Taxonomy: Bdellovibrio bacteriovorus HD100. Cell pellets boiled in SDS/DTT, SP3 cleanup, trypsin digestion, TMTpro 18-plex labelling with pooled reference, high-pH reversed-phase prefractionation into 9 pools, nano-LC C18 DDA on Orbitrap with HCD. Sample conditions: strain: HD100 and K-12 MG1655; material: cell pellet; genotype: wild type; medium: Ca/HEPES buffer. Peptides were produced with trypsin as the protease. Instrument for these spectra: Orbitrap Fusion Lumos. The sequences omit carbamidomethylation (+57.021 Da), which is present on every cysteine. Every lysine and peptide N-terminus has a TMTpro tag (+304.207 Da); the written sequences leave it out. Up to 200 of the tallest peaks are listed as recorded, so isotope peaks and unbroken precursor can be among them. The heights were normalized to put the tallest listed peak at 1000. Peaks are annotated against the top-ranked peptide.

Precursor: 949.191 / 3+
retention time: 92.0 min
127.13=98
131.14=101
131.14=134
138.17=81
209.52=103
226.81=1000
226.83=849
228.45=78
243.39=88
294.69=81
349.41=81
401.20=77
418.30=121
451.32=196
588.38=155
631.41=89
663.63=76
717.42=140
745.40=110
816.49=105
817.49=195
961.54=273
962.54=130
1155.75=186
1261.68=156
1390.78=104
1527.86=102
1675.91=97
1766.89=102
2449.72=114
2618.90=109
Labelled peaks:
m/z 127.13: tag reporter
m/z 131.14: tag reporter
m/z 131.14: tag reporter
m/z 294.69: y2++
m/z 418.30: b1
m/z 451.32: y1
m/z 588.38: y2
m/z 631.41: b3
m/z 717.42: y3
m/z 816.49: y4
m/z 817.49: b4
m/z 961.54: b6
m/z 962.54: b6 isotope
Possible identities:
  LVNWSGPLETAISDLEVEHK [0.90]
Intensity explained: 34%
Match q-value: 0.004
From protein: Valine--tRNA ligase (valS, Q6MQK8)
Protein positions: 177-196
Taxon: Bdellovibrio bacteriovorus